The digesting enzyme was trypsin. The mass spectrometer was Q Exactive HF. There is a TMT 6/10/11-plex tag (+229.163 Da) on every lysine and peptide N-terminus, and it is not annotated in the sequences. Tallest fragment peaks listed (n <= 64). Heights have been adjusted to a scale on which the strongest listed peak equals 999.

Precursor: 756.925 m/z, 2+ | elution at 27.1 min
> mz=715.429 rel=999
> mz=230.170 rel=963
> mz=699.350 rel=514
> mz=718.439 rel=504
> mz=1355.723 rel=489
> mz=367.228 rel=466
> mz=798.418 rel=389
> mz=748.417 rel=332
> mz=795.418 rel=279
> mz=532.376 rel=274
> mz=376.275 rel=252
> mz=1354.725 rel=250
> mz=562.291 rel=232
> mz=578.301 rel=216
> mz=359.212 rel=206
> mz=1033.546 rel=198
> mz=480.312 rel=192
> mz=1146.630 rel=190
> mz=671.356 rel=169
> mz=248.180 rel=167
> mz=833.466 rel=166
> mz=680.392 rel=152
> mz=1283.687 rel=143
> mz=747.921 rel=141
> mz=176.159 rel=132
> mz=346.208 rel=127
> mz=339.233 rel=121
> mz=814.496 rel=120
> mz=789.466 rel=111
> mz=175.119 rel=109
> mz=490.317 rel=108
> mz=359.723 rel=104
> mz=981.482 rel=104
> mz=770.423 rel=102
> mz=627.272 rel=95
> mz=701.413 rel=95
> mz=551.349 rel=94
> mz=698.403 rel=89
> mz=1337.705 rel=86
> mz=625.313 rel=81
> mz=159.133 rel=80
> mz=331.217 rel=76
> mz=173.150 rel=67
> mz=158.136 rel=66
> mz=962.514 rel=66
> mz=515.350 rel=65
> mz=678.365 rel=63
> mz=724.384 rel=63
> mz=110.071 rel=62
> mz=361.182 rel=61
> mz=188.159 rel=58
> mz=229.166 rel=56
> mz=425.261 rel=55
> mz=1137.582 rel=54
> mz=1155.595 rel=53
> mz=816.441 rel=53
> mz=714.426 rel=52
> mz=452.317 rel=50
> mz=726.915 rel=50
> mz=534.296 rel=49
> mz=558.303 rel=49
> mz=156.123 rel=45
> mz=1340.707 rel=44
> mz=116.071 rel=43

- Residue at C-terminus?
  Lysine (K)

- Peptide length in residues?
  Length: 9 residues.

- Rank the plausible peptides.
  HIAEDADRK (very high)

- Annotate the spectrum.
  imm. H = 110.07 | whole tag = 230.17 | a1 = 339.23 | y4^2+ = 359.72 | b1 = 367.23 | y1 = 376.28 | a2 = 452.32 | b2 = 480.31 | y2-17 = 515.35 | y2 = 532.38 | b3 = 551.35 | b4 = 680.39 | y4-17 = 701.41 | y4 = 718.44 | p-18^2+ = 747.92 | p-17^2+ = 748.42 | b5 = 795.42 | y5-17 = 816.44 | y5 = 833.47 | y6 = 962.51 | b7 = 981.48 | y7 = 1033.55 | b8 = 1137.58 | y8 = 1146.63

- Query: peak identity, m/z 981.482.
  Ion b7 is the peak at m/z 981.482: the first 7 residues (HIAEDAD), charge 1+.